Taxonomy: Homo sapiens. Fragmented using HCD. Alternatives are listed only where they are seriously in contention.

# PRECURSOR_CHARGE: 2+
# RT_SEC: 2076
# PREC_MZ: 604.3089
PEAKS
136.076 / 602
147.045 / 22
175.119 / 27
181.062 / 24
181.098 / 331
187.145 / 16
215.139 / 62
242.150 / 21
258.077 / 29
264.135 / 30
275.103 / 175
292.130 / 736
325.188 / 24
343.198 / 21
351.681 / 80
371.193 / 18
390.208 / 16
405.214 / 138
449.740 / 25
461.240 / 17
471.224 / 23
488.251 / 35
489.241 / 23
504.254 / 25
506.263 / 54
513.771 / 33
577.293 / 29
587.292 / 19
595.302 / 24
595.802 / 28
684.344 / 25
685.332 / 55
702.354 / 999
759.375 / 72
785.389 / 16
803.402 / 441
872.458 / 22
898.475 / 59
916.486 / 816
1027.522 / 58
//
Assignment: YQLTPTNTNR
Posterior probability: 99%
Modified residues: none
Calculated mass: 1206.5993 Da
Bond coverage: 6 of 9
Neutral mass: 1206.603 Da
Peak identities:
136.076  imm. Y
175.119  y1+
187.145  LT-CO internal
215.139  LT internal
242.150  QL internal
264.135  a2+
275.103  b2-NH3+
292.130  b2+
325.188  QLT-H2O internal
343.198  QLT internal
351.681  y6++
390.208  y3+
405.214  b3+
449.740  y8-H2O++
488.251  b4-H2O+
489.241  b4-NH3+
504.254  y4+
506.263  b4+
513.771  y9-H2O++
587.292  y5-H2O+
595.302  p-H2O++
595.802  p-H2O++ 13C
684.344  y6-H2O+
685.332  y6-NH3+
702.354  y6+
785.389  y7-H2O+
803.402  y7+
898.475  y8-H2O+
916.486  y8+
1027.522  y9-NH3+